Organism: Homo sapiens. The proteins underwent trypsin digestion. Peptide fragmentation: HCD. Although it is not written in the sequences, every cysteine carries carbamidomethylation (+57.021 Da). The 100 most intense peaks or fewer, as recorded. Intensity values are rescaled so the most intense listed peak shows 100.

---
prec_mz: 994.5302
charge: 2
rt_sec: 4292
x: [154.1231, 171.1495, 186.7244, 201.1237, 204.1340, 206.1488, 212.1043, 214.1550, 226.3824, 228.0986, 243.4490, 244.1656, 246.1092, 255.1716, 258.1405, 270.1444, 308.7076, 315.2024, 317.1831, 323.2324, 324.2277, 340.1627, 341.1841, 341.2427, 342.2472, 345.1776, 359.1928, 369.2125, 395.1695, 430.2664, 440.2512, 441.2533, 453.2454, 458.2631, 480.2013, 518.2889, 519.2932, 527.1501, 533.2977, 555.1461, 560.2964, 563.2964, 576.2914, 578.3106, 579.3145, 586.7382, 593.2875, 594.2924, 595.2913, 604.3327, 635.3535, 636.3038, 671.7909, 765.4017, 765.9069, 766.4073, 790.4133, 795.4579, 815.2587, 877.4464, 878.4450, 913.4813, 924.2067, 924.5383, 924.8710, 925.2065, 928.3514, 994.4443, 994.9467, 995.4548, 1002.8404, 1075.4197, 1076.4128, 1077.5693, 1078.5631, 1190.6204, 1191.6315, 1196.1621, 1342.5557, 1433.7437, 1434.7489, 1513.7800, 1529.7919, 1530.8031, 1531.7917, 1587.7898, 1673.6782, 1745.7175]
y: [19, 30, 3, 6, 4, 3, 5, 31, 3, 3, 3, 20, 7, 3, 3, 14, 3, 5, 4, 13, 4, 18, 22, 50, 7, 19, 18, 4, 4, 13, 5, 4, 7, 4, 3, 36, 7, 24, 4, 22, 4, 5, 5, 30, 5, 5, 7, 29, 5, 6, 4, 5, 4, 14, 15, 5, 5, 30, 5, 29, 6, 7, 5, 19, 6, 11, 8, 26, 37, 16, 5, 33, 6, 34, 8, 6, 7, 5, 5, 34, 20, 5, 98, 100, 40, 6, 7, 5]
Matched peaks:
| m/z | ion |
|---|---|
| 204.1340 | y2+ |
| 533.2977 | y5+ |
| 604.3327 | y6+ |
| 790.4133 | y7+ |
| 877.4464 | y8+ |
| 1077.5693 | y10+ |
| 1529.7919 | y14+ |
| 765.4017 | y14++ |
| 201.1237 | b2+ |
| 359.1928 | b4+ |
| 458.2631 | b5+ |
| 270.1444 | b3-H2O+ |
| 341.1841 | b4-H2O+ |
| 440.2512 | b5-H2O+ |
| 430.2664 | a5+ |
| 228.0986 | internal SSA-H2O |
| 246.1092 | internal SSA |
| 340.1627 | internal PNQ |
| 345.1776 | internal SSAV |
| 453.2454 | internal PNQI |
| 765.9069 | y14++ iso1 |
| 766.4073 | y14++ iso2 |
| 878.4450 | y8+ iso1 |
| 1078.5631 | y10+ iso1 |
| 1530.8031 | y14+ iso1 |
Shortlist:
* LSSAVPNQISISWASEIGK picked at isotope +1: fairly confident, 85%
Molecular formula: C88H143N23O29 | Theoretical neutral mass: 1986.0422 Da | Intensity explained: 38% | Protein: E3 SUMO-protein ligase PIAS2 (PIAS2, O75928) | Neutral mass: 1987.046 Da (M+1 peak) | Order not fixed by the main ion series: L1-S2, S3-A4, P6-I9, S10-I11, S15-I17, G18-K19